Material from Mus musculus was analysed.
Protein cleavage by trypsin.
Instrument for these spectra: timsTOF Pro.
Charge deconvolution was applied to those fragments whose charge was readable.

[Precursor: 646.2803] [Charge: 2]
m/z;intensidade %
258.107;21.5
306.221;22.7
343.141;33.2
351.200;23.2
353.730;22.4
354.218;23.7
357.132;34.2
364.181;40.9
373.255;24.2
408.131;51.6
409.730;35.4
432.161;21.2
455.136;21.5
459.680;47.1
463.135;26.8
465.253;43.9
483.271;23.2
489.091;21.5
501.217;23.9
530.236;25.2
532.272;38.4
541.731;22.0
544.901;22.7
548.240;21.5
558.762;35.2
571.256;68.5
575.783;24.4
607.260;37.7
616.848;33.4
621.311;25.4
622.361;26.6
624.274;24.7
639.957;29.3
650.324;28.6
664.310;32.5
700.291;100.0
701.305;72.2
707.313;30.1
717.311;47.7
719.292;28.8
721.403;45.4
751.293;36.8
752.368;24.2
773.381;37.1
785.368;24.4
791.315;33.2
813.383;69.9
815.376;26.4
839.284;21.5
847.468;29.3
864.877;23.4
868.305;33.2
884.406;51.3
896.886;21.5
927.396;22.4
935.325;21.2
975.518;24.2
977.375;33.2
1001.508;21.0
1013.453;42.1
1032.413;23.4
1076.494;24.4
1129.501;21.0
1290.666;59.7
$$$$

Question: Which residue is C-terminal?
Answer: K (lysine).

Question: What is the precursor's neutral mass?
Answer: M = (m/z − 1.00728) × 2 = 1290.546 Da.

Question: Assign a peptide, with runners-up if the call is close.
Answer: YDEAIEC(+57.02)YTK (0.99)

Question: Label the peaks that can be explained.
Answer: 700.291 [y5], 813.383 [y6], 571.256 [y4], 408.131 [b3], 884.406 [y7], 1013.453 [y8]

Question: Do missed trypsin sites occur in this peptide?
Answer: None present.

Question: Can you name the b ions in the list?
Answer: b3.